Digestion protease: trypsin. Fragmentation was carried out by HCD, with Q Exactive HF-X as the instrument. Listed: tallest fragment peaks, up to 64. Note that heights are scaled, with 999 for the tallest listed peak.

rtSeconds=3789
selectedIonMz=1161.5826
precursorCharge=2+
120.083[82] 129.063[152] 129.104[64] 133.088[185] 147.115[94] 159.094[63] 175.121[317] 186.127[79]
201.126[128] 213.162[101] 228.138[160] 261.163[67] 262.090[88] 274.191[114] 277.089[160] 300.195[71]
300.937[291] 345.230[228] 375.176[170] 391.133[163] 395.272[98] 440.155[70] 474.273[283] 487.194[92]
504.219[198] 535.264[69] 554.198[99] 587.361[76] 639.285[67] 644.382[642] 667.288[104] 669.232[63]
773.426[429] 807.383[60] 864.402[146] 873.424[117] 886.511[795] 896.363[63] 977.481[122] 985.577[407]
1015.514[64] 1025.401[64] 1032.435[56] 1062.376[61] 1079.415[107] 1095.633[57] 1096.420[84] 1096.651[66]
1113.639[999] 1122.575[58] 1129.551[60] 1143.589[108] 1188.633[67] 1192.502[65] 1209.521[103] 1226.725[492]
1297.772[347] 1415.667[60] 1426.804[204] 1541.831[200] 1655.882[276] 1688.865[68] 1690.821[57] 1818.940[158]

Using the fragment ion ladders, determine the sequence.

The precursor has m/z 1161.5826 and charge 2+, which gives a neutral mass of 2321.151 Da.

y ladder (C-terminus first), start = water + proton (19.018):
y1 175.121: +156.103 = R
y2 274.191: +99.070 = V
y3 345.230: +71.039 = A
y4 474.273: +129.043 = E
y5 587.361: +113.088 = L/I
y6 644.382: +57.021 = G
y7 773.426: +129.044 = E
y8 886.511: +113.085 = L/I
y9 985.577: +99.066 = V
y10 1113.639: +128.062 = Q
y11 1226.725: +113.086 = L/I
y12 1297.772: +71.047 = A
y13 1426.804: +129.032 = E
y14 1541.831: +115.027 = D
y15 1655.882: +114.051 = N
y16 1818.940: +163.058 = Y
The gap from the last y ion to the whole peptide (MH+) is 503.22, which corresponds to a gap, left open

Reading from the N-terminal end, the b series starts at a proton (1.007):
b2 228.138: +227.131 = tentatively A + R, or L/I + N, or Q + V, order unknown
b3 375.176: +147.038 = M(+15.99)
b4 504.219: +129.043 = E
b5 667.288: +163.069 = Y
b7 896.363: +229.075 = tentatively D + N, order unknown
b8 1025.401: +129.038 = E
b9 1096.420: +71.019 = A
b10 1209.521: +113.101 = L/I

From these steps alone: [gap 227.131]M(ox)EYNDEALQVLEGLEAVR. I and L are not distinguished.

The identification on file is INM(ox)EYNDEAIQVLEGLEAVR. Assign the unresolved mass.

- IN: calculated 227.127, observed 227.131
Peptide mass: 2321.121 Da (calculated).

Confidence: 99%
What each peak is: [(175.121, "y(1)"), (274.191, "y(2)"), (345.230, "y(3)"), (474.273, "y(4)"), (587.361, "y(5)"), (644.382, "y(6)"), (773.426, "y(7)"), (886.511, "y(8)"), (985.577, "y(9)"), (1113.639, "y(10)"), (1226.725, "y(11)"), (1297.772, "y(12)"), (1426.804, "y(13)"), (1541.831, "y(14)"), (1655.882, "y(15)"), (1818.940, "y(16)"), (228.138, "b(2)"), (375.176, "b(3)"), (504.219, "b(4)"), (667.288, "b(5)"), (896.363, "b(7)"), (1025.401, "b(8)"), (1096.420, "b(9)"), (1209.521, "b(10)"), (1095.633, "y(10)-H2O"), (487.194, "b(4)-NH3"), (1032.435, "b(9)-CH4SO"), (1079.415, "b(9)-NH3"), (1192.502, "b(10)-NH3"), (639.285, "a(5)"), (213.162, "int(VL)"), (262.090, "int(NM(ox))"), (277.089, "int(M(ox)E)"), (391.133, "int(NM(ox)E)"), (440.155, "int(M(ox)EY)"), (554.198, "int(NM(ox)EY)")]